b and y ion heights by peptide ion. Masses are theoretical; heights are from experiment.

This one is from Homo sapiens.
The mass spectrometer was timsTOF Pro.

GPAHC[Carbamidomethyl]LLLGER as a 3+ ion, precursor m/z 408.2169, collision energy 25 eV
294.1792 5 y5^2
304.1616 13 y2
361.1830 46 y3
363.1775 17 b4
375.1918 12 b7^2
474.2671 100 y4
499.2660 11 y8^2
523.2082 4 b5
583.3110 10 y10^2
587.3511 35 y5
636.2922 21 b6
700.4352 17 y6
749.3763 10 b7
860.4658 8 y7

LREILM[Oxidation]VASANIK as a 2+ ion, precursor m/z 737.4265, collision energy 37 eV
260.1969 66 y2
374.2398 97 y3
445.2769 52 y4
512.3191 35 b4
532.3090 100 y5
603.3461 24 y6
625.4032 75 b5
702.4145 11 y7
772.4386 24 b6
871.5070 51 b7
942.5441 52 b8
962.5339 22 y9
1029.5762 21 b9
1100.6133 35 b10
1214.6561 10 b11
1327.7402 46 b12

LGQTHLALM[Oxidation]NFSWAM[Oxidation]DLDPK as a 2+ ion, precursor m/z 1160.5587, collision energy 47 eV
244.1656 100 y2
359.1925 97 y3
400.2191 71 b4
472.2766 39 y4
537.2780 75 b5
587.3035 30 y5
650.3621 70 b6
721.3992 74 b7
734.3389 52 y6
834.4832 71 b8
981.5186 78 b9
991.4553 40 y8
1078.4874 58 y9
1242.6300 56 b11
1329.6620 60 b12
1599.7181 43 y13

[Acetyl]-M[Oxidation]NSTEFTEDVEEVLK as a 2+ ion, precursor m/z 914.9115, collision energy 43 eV
260.1969 42 y2
304.0962 92 b2
359.2653 49 y3
391.1282 42 b3
488.3079 100 y4
492.1759 21 b4
617.3505 85 y5
621.2184 89 b5
716.4189 57 y6
768.2869 9 b6
831.4458 46 y7
869.3345 44 b7
960.4884 20 y8
998.3771 34 b8
1061.5361 68 y9
1113.4041 8 b9
1208.6045 80 y10
1337.6471 26 y11
1438.6948 8 y12
1525.7268 11 y13

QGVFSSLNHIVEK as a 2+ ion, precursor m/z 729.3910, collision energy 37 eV
276.1554 64 y2
285.1557 100 b3
375.2238 78 y3
432.2242 36 b4
488.3079 64 y4
519.2562 10 b5
606.2882 18 b6
625.3668 29 y5
719.3723 57 b7
739.4097 80 y6
833.4152 49 b8
852.4938 35 y7
939.5258 75 y8
970.4741 9 b9
1026.5579 66 y9
1173.6262 44 y10
1182.6266 47 b11
1272.6947 22 y11
1329.7162 17 y12

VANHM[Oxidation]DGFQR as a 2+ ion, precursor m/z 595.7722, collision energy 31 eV
450.2459 69 y3
507.2674 72 y4
569.2501 100 b5
622.2944 82 y5
769.3298 51 y6
906.3887 62 y7
1016.4254 65 b9

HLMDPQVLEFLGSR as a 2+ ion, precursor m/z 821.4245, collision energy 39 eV
251.1503 40 b2
262.1510 14 y2
319.1725 7 y3
382.1907 23 b3
432.2565 6 y4
497.2177 100 b4
579.3250 13 y5
708.3675 10 y6
722.3290 13 b6
821.3975 20 b7
821.4516 5 y7
920.5200 10 y8
934.4815 11 b8
1048.5786 6 y9
1063.5240 10 b9
1145.6313 16 y10
1210.5925 7 b10
1260.6583 6 y11
1391.6987 18 y12
1504.7828 2 y13

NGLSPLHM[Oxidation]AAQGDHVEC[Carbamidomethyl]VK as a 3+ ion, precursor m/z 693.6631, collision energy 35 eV
268.1309 70 y4^2
285.1557 82 b3
372.1878 47 b4
406.2119 46 y3
443.7080 52 y7^2
469.2317 100 b9^2
472.2188 36 y8^2
535.2545 42 y4
536.2480 45 y9^2
597.2902 64 b12^2
634.3229 69 y5
680.8029 60 y12^2
719.3835 33 b7
749.3323 84 y13^2
771.3818 38 y6
805.8743 19 y14^2
854.4007 42 y15^2
866.4189 17 b8
897.9167 34 y16^2
943.4302 18 y8
954.4587 21 y17^2
1071.4888 37 y9
1136.5518 22 b11
1142.5259 19 y10
1213.5630 40 y11
1360.5984 28 y12

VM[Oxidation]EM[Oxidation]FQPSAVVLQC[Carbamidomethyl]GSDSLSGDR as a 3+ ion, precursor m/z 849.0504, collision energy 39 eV
347.1674 53 y3
376.1537 7 b3
434.1994 65 y4
523.1891 16 b4
527.2169 54 y10^2
547.2834 39 y5
591.2462 31 y11^2
634.3155 30 y6
647.7883 31 y12^2
670.2575 30 b5
697.3224 50 y13^2
749.3424 14 y7
798.3161 100 b6
836.3745 30 y8
874.4176 34 y17^2
893.3959 49 y9
938.4469 14 y18^2
982.4009 14 b8
1053.4265 65 y10
1053.4380 49 b9
1152.5063 38 b10
1181.4851 50 y11
1294.5692 20 y12
1364.6588 16 b12

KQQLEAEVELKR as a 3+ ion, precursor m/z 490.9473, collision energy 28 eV
208.6526 21 y3^2
257.1608 17 b2
303.2139 22 y2
314.1767 25 b5^2
322.7081 17 y5^2
385.2194 15 b3
387.2294 12 y6^2
416.2980 58 y3
422.7480 15 y7^2
487.2693 19 y8^2
498.3035 36 b4
543.8113 11 y9^2
545.3406 100 y4
584.8140 18 b10^2
607.8406 19 y10^2
627.3461 20 b5
644.4090 92 y5
671.8699 12 y11^2
698.3832 28 b6
773.4516 54 y6
827.4258 45 b7
844.4887 8 y7
926.4942 14 b8
973.5313 14 y8
1055.5367 2 b9
1086.6154 12 y9

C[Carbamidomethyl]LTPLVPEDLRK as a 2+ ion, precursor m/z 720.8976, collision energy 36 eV
274.1220 28 b2
375.1697 48 b3
416.2980 3 y3
472.2224 18 b4
531.3250 28 y4
585.3065 11 b5
684.3749 49 b6
757.4203 100 y6
781.4277 8 b7
856.4887 31 y7
969.5728 14 y8
1066.6255 20 y9
1167.6732 24 y10

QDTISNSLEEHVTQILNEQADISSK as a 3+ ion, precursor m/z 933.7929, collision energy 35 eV
244.0928 64 b2
321.1768 42 y3
345.1405 74 b3
458.2245 81 b4
545.2566 35 b5
677.3177 65 b12^2
727.8416 81 b13^2
748.3835 58 y7
791.8708 48 b14^2
970.9816 33 y17^2
988.4582 85 b9
991.4691 11 y9
1026.4977 35 b18^2
1027.5237 12 y18^2
1071.0397 93 y19^2
1104.5531 74 y10
1128.0612 77 y20^2
1171.5771 100 y21^2
1240.1010 62 b22^2
1278.6431 62 y23^2

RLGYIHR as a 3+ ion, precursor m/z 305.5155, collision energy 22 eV
270.1924 38 b2
312.1779 84 y2
327.2139 100 b3
425.2619 46 y3
490.2773 33 b4
588.3253 36 y4
645.3467 20 y5